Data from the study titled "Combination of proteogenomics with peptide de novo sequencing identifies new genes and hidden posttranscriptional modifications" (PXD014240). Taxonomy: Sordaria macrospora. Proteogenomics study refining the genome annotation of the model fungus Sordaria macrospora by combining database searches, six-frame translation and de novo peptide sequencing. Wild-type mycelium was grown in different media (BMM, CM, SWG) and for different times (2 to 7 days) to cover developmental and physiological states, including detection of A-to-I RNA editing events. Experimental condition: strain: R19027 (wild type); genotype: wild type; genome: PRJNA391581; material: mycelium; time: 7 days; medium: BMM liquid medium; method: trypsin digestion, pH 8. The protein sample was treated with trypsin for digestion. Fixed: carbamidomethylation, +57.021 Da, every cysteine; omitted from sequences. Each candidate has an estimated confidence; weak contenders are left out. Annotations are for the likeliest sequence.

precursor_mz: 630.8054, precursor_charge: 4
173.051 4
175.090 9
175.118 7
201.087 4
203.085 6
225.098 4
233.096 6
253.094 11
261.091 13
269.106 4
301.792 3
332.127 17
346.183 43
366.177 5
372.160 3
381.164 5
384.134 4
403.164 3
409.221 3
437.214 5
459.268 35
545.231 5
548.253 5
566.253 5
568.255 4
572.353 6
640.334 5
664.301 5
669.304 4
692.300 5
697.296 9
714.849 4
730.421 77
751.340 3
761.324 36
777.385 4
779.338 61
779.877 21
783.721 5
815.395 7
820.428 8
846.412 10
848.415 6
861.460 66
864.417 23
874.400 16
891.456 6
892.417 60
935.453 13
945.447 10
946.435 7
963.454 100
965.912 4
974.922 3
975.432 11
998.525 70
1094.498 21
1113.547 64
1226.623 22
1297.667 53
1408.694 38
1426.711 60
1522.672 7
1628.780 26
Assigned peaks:
  175.118 y1 +R
  346.183 y3 +GN
  459.268 y4 +L
  572.353 y5 +L
  730.421 y7 +TG
  861.460 y8 +M
  998.525 y9 +H
  1113.547 y10 +D
  1226.623 y11 +I
  1297.667 y12 +A
  1426.711 y13 +E
  1628.780 y15 +AM
  545.231 b5
  692.300 b6 +F
  779.338 b7 +S
  892.417 b8 +L
  963.454 b9 +A
  1094.498 b10 +M
  1522.672 b14
  974.922 b18^2
  640.334 y12-H2O^2
  1408.694 y13-H2O
  761.324 b7-H2O
  381.164 b7-H2O^2
  874.400 b8-H2O
  945.447 b9-H2O
  664.301 a6
  751.340 a7
  864.417 a8
  935.453 a9
  175.090 int. AM-CO
  201.087 int. EA
  203.085 int. AM
  225.098 int. DH-CO
  233.096 int. MT
  253.094 int. DH
  261.091 int. ME
  269.106 int. HM
  332.127 int. AME
  366.177 int. IDH
  384.134 int. DHM
  403.164 int. AMEA
  437.214 int. AIDH
Putative peptide: N[+0.9840]GTDRFSLAMEAIDHMTGLLGNR, 95%
Modifications: deamidation on N1
Intensity explained: 89%
Backbone bonds with an ion: 16 of 22
Taxon: Sordaria macrospora